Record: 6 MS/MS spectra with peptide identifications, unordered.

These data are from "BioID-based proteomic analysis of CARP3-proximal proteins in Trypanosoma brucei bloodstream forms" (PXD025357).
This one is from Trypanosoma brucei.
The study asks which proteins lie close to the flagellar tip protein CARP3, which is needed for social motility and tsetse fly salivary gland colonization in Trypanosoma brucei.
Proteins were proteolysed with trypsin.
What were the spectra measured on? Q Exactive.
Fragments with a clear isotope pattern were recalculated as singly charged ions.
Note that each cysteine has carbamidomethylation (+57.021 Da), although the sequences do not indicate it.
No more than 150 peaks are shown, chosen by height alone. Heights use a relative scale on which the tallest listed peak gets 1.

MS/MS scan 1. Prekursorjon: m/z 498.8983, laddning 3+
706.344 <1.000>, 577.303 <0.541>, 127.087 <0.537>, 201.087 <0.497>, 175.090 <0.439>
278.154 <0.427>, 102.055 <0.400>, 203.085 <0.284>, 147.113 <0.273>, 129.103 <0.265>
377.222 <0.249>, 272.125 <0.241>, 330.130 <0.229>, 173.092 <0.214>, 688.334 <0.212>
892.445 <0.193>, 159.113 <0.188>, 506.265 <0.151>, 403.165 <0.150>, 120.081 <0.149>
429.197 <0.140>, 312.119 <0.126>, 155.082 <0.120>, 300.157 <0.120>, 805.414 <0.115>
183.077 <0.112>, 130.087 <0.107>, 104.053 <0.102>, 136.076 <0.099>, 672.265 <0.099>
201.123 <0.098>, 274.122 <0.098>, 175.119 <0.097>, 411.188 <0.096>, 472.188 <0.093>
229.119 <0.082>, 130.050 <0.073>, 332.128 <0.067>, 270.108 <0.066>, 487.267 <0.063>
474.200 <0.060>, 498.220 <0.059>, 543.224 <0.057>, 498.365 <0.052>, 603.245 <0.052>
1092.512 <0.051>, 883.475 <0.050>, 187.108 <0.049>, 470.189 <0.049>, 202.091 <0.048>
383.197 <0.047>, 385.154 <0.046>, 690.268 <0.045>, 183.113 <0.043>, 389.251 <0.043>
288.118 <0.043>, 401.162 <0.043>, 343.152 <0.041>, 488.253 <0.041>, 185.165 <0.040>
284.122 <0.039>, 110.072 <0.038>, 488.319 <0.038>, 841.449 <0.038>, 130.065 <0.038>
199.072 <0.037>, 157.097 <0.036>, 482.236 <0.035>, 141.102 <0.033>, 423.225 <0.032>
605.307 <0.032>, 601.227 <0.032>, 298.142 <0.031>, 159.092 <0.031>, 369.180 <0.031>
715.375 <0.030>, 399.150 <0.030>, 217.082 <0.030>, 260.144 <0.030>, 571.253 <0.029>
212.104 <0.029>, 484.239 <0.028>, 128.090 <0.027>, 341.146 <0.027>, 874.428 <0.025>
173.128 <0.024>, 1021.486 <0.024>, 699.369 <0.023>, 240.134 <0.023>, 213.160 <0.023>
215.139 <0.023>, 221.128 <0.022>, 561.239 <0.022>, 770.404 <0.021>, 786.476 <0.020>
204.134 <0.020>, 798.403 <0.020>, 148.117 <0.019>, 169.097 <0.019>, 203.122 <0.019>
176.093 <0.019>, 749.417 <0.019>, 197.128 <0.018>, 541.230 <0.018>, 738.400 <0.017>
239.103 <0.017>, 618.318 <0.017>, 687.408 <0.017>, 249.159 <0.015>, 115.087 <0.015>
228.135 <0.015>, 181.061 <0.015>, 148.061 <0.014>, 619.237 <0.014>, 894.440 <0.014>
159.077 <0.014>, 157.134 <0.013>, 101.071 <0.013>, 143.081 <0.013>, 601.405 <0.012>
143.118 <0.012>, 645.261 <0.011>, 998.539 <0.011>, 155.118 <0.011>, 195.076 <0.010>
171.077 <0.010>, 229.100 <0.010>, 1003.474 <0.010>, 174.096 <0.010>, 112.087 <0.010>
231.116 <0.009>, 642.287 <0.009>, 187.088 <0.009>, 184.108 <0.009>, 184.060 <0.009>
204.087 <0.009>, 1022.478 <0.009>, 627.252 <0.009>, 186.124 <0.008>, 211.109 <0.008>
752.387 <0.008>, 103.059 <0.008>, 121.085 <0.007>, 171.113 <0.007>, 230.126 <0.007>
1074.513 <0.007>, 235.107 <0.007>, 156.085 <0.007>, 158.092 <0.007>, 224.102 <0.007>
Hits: {"AMAEAESVEAEVMK": "99%"}
Marked peaks:
147.113	y1
278.154	y2
377.222	y3
506.265	y4
577.303	y5
706.344	y6
805.414	y7
892.445	y8
1021.486	y9
203.085	b2
274.122	b3
403.165	b4
474.200	b5
603.245	b6
129.103	y1-H2O
130.087	y1-NH3
260.144	y2-H2O
488.253	y4-H2O
688.334	y6-H2O
874.428	y8-H2O
1003.474	y9-H2O
1074.513	y10-H2O
385.154	b4-H2O
672.265	b7-H2O
175.090	a2
159.113	int. SV-CO
169.097	int. SV-H2O
173.092	int. AE-CO
183.077	int. AE-H2O
187.108	int. SV
199.072	int. ES-H2O
201.087	int. AE
201.123	int. VE-CO
203.122	int. VM-CO
211.109	int. VE-H2O
217.082	int. ES
229.119	int. VE
231.116	int. VM
270.108	int. AES-H2O
272.125	int. AEA
288.118	int. AES
300.157	int. VEA
312.119	int. EAE-H2O
330.130	int. EAE
332.128	int. MAE
429.197	int. VEAE
102.055	imm. E
104.053	imm. M
103.059	imm. E iso1
148.117	y1 iso1
174.096	int. AE-CO iso1
176.093	a2 iso1
202.091	int. AE iso1
204.087	b2 iso1

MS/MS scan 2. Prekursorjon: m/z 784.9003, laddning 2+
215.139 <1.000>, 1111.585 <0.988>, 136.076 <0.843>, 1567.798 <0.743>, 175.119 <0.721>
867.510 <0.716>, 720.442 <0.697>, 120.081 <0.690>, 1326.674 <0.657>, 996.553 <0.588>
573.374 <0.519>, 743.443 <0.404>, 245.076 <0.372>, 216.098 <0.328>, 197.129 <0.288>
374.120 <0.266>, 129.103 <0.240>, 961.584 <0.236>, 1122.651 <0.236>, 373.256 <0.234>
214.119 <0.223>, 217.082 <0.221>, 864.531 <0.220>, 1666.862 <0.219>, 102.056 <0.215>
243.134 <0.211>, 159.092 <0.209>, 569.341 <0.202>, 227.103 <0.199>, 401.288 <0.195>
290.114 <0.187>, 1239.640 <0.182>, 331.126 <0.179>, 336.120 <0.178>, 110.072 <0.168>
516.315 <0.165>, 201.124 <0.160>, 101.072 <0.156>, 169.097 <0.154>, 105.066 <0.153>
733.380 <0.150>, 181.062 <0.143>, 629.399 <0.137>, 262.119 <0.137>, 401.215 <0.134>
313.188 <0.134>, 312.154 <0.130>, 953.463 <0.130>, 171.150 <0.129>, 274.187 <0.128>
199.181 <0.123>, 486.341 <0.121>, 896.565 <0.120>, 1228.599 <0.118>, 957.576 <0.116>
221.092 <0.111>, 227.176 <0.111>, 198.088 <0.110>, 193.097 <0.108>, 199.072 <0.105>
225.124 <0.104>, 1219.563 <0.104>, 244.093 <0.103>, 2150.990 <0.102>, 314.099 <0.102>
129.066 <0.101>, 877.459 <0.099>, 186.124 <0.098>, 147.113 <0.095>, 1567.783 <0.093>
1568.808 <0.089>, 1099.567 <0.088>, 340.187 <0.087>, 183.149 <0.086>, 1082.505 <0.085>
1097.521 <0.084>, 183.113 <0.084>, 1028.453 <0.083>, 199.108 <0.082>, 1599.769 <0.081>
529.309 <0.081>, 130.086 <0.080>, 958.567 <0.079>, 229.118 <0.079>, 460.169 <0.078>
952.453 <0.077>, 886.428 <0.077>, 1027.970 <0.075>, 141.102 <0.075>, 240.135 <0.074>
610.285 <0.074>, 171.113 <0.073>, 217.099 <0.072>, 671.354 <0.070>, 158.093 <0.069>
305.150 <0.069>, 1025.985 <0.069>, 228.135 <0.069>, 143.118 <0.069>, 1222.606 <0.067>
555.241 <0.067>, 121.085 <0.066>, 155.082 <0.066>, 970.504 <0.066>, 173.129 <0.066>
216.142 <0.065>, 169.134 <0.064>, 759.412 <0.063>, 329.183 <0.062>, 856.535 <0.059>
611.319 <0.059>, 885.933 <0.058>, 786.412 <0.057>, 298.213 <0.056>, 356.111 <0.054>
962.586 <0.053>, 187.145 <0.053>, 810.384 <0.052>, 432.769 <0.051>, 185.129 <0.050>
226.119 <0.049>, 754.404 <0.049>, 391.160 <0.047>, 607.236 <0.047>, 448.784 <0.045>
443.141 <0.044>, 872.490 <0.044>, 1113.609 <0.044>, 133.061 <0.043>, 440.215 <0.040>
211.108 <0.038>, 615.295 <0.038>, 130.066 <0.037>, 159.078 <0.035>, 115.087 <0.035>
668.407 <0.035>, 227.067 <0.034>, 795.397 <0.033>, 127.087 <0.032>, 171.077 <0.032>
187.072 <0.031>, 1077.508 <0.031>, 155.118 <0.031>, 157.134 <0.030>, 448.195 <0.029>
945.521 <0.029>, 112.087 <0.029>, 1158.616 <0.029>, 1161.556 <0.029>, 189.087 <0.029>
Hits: {"EISQDEFFSIVVR": "99%"}
Marked peaks:
175.119	y1
274.187	y2
373.256	y3
486.341	y4
573.374	y5
720.442	y6
867.510	y7
996.553	y8
1111.585	y9
1239.640	y10
1326.674	y11
243.134	b2
158.093	y1-NH3
1222.606	y10-NH3
611.319	y10-H2O++
225.124	b2-H2O
312.154	b3-H2O
440.215	b4-H2O
555.241	b5-H2O
102.056	a1
215.139	a2
1568.808	precursor
329.183	int. ISQ
331.126	int. SQD
460.169	int. SQDE
101.072	imm. Q
112.087	imm. R-NH3
120.081	imm. F
121.085	imm. F iso1
216.142	a2 iso1

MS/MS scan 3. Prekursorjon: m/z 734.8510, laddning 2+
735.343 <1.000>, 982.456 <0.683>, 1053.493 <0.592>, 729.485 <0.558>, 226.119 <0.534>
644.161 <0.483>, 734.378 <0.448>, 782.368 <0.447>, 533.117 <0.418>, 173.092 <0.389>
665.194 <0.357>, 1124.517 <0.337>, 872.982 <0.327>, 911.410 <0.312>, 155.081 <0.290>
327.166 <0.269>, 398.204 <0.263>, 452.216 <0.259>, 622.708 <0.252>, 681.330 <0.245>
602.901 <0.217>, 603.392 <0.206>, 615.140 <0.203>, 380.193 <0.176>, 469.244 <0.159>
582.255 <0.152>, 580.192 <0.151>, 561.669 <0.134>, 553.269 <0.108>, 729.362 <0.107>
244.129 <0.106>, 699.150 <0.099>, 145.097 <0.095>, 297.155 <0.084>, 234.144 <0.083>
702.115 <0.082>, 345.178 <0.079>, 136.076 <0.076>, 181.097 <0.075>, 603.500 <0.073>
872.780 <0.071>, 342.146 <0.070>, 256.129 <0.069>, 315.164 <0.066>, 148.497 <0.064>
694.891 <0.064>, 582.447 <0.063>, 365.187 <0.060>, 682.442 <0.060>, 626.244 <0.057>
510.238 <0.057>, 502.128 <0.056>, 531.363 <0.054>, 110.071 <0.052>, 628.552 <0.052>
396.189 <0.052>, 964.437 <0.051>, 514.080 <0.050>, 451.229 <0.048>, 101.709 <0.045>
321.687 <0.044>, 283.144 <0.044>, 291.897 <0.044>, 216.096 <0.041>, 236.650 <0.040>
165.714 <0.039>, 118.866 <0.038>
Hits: {"ATATAAAETGATSMSK": "99%"}
Marked peaks:
234.144	y2
365.187	y3
452.216	y4
553.269	y5
681.330	y7
782.368	y8
911.410	y9
982.456	y10
1053.493	y11
1124.517	y12
173.092	b2
244.129	b3
345.178	b4
964.437	y10-H2O
155.081	b2-H2O
226.119	b3-H2O
327.166	b4-H2O
398.204	b5-H2O
469.244	b6-H2O
145.097	a2
315.164	int. ATAA

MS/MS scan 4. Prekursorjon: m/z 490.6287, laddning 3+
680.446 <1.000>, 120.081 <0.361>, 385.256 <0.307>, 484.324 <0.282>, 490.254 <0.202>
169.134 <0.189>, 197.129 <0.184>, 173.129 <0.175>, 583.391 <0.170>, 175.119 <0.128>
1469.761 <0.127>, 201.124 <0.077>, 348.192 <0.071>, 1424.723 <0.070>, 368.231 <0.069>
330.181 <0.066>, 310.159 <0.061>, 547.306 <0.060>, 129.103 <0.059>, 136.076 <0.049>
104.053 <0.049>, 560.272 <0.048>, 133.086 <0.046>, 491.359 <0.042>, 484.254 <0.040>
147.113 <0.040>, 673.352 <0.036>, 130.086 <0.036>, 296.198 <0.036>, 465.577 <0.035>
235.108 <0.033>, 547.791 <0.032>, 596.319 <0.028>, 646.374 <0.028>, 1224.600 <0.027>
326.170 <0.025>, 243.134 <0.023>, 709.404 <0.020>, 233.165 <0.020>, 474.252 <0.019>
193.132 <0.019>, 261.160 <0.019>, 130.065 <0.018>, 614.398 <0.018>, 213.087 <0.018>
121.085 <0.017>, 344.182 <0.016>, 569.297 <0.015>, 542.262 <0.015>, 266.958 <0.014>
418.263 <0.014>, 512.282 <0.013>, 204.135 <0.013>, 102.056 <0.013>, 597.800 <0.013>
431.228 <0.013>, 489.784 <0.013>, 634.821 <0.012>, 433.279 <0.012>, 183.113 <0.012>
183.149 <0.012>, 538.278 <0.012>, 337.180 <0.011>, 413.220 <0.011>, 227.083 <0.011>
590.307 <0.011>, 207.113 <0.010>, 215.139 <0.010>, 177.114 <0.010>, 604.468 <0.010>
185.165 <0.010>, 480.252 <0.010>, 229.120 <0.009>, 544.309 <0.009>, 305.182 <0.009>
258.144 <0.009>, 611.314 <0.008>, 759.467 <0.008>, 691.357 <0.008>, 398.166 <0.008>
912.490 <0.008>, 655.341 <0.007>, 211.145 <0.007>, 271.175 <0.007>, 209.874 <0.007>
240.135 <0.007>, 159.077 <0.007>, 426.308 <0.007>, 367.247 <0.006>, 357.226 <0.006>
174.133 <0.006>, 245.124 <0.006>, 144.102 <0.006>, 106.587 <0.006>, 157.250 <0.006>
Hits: {"LSFLETVPVVPLR": "99%"}
Marked peaks:
175.119	y1
385.256	y3
193.132	y3++
484.324	y4
583.391	y5
680.446	y6
201.124	b2
348.192	b3
271.175	y2-NH3
367.247	y3-H2O
368.231	y3-NH3
183.113	b2-H2O
330.181	b3-H2O
673.352	b6-H2O
173.129	a2
169.134	int. VP-CO
183.149	int. PL-CO
197.129	int. VP
207.113	int. SF-CO
211.145	int. PL
215.139	int. LE-CO
233.165	int. FL-CO
235.108	int. SF
243.134	int. LE
261.160	int. FL
296.198	int. VPV
326.170	int. LET-H2O
344.182	int. LET
102.056	imm. E
120.081	imm. F
121.085	imm. F iso1
174.133	a2 iso1

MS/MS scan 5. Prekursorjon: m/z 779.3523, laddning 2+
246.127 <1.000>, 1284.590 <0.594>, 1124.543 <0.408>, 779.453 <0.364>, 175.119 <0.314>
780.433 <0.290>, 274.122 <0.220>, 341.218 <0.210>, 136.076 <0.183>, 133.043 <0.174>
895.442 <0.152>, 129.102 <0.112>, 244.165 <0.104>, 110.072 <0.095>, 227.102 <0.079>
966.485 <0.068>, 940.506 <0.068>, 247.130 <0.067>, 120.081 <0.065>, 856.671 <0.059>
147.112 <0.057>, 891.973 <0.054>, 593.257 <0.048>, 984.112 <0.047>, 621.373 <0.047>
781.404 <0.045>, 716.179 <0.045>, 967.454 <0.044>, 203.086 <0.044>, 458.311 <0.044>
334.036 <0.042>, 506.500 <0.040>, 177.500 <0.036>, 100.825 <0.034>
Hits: {"CICGTANCYGLIR": "99%"}
Marked peaks:
175.119	y1
458.311	y4
621.373	y5
781.404	y6
895.442	y7
966.485	y8
1124.543	y10
1284.590	y11
274.122	b2
133.043	a1
246.127	a2
136.076	imm. Y
247.130	a2 iso1

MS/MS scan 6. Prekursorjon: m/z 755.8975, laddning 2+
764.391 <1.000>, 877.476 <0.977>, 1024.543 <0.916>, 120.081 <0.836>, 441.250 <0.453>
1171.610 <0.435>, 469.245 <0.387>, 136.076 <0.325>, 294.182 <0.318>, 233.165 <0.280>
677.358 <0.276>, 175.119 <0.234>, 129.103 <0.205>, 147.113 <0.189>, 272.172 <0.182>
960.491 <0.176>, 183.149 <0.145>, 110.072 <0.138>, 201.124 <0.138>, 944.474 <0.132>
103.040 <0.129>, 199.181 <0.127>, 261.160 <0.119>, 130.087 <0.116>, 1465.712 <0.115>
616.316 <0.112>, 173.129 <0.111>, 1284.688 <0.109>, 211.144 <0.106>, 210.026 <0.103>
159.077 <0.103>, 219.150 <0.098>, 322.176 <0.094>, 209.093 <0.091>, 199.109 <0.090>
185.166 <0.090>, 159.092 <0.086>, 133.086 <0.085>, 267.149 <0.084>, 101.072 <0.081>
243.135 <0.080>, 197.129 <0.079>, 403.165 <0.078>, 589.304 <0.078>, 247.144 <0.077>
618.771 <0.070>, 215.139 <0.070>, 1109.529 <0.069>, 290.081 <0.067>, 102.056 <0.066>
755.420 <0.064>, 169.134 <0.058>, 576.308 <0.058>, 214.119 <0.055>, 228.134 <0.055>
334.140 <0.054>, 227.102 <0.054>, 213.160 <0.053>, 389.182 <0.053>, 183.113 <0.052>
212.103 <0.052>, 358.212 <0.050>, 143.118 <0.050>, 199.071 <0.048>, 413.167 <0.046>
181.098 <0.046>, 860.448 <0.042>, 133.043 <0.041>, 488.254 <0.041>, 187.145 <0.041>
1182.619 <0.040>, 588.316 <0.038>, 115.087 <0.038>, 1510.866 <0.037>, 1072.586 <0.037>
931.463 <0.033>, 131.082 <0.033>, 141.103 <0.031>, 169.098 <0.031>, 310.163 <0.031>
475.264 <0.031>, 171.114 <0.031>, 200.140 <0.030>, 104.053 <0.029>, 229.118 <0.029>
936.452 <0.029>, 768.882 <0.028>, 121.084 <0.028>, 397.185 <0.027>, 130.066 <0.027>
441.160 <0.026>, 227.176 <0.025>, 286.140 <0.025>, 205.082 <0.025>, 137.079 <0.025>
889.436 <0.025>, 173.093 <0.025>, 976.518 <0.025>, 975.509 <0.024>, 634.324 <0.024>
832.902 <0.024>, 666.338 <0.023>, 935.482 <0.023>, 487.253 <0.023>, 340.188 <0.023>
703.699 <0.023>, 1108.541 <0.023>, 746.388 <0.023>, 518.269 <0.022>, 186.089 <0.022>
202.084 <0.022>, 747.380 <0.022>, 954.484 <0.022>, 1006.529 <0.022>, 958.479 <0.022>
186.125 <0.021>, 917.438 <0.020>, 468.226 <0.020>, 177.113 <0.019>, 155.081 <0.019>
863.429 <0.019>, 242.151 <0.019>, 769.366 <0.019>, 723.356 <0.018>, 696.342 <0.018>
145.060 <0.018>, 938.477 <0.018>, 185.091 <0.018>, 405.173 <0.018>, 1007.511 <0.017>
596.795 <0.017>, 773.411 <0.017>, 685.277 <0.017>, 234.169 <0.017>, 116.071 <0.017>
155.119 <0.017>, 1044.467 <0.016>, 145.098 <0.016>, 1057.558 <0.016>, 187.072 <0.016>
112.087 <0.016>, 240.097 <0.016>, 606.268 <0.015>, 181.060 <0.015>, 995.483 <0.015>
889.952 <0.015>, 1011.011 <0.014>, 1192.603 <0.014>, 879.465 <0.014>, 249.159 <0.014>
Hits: {"EPLFFLSTTNSVR": "99%"}
Marked peaks:
175.119	y1
475.264	y4
576.308	y5
677.358	y6
764.391	y7
877.476	y8
1024.543	y9
1171.610	y10
1284.688	y11
227.102	b2
340.188	b3
487.253	b4
634.324	b5
935.482	b8
860.448	y8-NH3
1006.529	y9-H2O
1007.511	y9-NH3
209.093	b2-H2O
322.176	b3-H2O
469.245	b4-H2O
616.316	b5-H2O
102.056	a1
199.109	a2
747.380	precursor-NH3++
173.129	int. LS-CO
183.113	int. LS-H2O
183.149	int. PL-CO
201.124	int. LS
202.084	int. NS
211.144	int. PL
233.165	int. LF-CO
261.160	int. LF
358.212	int. PLF
112.087	imm. R-NH3
120.081	imm. F
121.084	imm. F iso1
234.169	int. LF-CO iso1